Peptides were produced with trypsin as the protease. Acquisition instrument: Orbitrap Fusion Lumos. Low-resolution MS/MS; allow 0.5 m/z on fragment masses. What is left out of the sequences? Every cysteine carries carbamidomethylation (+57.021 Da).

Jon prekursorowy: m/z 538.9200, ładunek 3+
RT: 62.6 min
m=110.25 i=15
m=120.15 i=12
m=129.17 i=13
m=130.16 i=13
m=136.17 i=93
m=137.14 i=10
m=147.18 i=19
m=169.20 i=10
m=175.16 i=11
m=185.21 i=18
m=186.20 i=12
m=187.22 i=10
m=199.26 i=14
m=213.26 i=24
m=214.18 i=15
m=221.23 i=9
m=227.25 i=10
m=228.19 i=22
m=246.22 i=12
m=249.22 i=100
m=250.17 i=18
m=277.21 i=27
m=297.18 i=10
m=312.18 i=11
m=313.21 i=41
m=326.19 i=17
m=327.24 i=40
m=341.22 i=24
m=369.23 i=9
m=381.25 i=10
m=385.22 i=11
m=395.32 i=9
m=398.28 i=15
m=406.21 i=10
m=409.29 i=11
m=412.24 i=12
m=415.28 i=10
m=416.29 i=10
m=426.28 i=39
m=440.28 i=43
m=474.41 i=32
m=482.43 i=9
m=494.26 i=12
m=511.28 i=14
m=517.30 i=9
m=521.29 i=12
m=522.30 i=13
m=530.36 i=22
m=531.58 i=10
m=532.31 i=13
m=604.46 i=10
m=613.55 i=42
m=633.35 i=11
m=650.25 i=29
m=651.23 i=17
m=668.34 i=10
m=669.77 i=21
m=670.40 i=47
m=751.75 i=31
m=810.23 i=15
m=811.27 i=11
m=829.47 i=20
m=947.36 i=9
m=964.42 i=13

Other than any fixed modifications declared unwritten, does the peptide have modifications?
No modification to report.

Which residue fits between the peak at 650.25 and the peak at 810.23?
The residue mass of cysteine (C) with carbamidomethylation is 160.03, which matches the gap of 159.98.

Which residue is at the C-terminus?
K, that is, lysine.

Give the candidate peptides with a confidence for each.
LYIYDHCPFCVK (99%)

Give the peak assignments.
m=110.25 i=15 [H immonium]
m=120.15 i=12 [F immonium]
m=129.17 i=13 [y1-H2O]
m=130.16 i=13 [none]
m=136.17 i=93 [Y immonium]
m=137.14 i=10 [none]
m=147.18 i=19 [y1]
m=169.20 i=10 [none]
m=175.16 i=11 [none]
m=185.21 i=18 [none]
m=186.20 i=12 [none]
m=187.22 i=10 [none]
m=199.26 i=14 [none]
m=213.26 i=24 [none]
m=214.18 i=15 [none]
m=221.23 i=9 [none]
m=227.25 i=10 [none]
m=228.19 i=22 [y2-H2O]
m=246.22 i=12 [y2]
m=249.22 i=100 [a2]
m=250.17 i=18 [none]
m=277.21 i=27 [b2]
m=297.18 i=10 [none]
m=312.18 i=11 [none]
m=313.21 i=41 [none]
m=326.19 i=17 [none]
m=327.24 i=40 [none]
m=341.22 i=24 [none]
m=369.23 i=9 [none]
m=381.25 i=10 [none]
m=385.22 i=11 [none]
m=395.32 i=9 [none]
m=398.28 i=15 [none]
m=406.21 i=10 [y3]
m=409.29 i=11 [none]
m=412.24 i=12 [none]
m=415.28 i=10 [none]
m=416.29 i=10 [none]
m=426.28 i=39 [none]
m=440.28 i=43 [none]
m=474.41 i=32 [y7++]
m=482.43 i=9 [none]
m=494.26 i=12 [none]
m=511.28 i=14 [none]
m=517.30 i=9 [none]
m=521.29 i=12 [none]
m=522.30 i=13 [none]
m=530.36 i=22 [none]
m=531.58 i=10 [none]
m=532.31 i=13 [none]
m=604.46 i=10 [none]
m=613.55 i=42 [y9++]
m=633.35 i=11 [y5-NH3]
m=650.25 i=29 [y5]
m=651.23 i=17 [none]
m=668.34 i=10 [b5]
m=669.77 i=21 [y10++]
m=670.40 i=47 [none]
m=751.75 i=31 [y11++]
m=810.23 i=15 [y6]
m=811.27 i=11 [none]
m=829.47 i=20 [none]
m=947.36 i=9 [y7 or b7-H2O]
m=964.42 i=13 [none]

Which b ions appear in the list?
b2 and b5.

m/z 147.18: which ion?
The ion at m/z 147.18 is y1, corresponding to the last residue (K), charge 1+.

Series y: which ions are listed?
y1, y2, y3, y5, y6, y7, y9, y10 and y11.

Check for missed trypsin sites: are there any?
No site was missed.